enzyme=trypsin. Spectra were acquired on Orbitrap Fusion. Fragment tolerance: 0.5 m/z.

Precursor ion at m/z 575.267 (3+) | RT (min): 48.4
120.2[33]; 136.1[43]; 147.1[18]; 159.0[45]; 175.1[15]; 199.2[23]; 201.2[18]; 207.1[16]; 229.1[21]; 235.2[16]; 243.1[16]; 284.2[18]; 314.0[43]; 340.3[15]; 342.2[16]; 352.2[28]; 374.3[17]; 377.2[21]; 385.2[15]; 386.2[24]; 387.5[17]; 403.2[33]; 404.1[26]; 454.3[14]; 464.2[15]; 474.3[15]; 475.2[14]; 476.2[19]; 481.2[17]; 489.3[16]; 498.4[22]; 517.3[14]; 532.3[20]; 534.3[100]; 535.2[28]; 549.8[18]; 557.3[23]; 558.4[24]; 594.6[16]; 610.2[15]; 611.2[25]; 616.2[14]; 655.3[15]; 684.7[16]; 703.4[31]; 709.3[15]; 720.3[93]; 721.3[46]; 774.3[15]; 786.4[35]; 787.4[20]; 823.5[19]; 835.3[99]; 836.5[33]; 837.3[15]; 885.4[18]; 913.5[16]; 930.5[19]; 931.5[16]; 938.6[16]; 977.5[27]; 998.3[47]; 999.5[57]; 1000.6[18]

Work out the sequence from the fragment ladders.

The precursor sits at m/z 575.267 with charge 3+, so the neutral mass is 1722.779 Da.

y series, C-terminal end first, starting from the mass of water plus a proton (19.018):
y1 175.1: +156.1 = R
y3 403.2: +228.1 = a gap, perhaps D + L/I, or E + V, or M + P, or N + N
y4 534.3: +131.1 = M
y5 720.3: +186.0 = W
y6 835.3: +115.0 = D
y7 998.3: +163.0 = Y
Delta (MH+ - last y): 725.5 = a gap that this step does not resolve

b-ion ladder, read starting at the N-terminus, from a single proton (1.007):
b 314.0: +313.0 = a gap that this step does not resolve
b 385.2: +71.2 = A
b 498.4: +113.2 = L/I

Joining the ladders at b 498.4 and y 998.3: 228.1 = a gap, perhaps D + L/I, or E + V, or M + P, or N + N

Putting the steps together: {313.0}AL{228.1}YDWM{228.1}R. This is not a full sequence. Read L as L or I.

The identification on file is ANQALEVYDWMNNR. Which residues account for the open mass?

- ANQ: calculated 313.139, observed 313.0
- EV: calculated 228.111, observed 228.1
- NN: calculated 228.086, observed 228.1
Its calculated mass is 1722.778 Da, and the precursor gives 1722.779.

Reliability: very high, 99%
Peak labels: 175.1 (y1) | 403.2 (y3) | 534.3 (y4) | 720.3 (y5) | 835.3 (y6) | 998.3 (y7) | 314.0 (b3) | 385.2 (b4) | 498.4 (b5) | 386.2 (y3-NH3) | 481.2 (b5-NH3) | 610.2 (b6-NH3) | 709.3 (b12-H2O++ or b7-NH3) | 136.1 (imm(Y)) | 159.0 (imm(W)) | 535.2 (y4 isotope) | 721.3 (y5 isotope) | 836.5 (y6 isotope)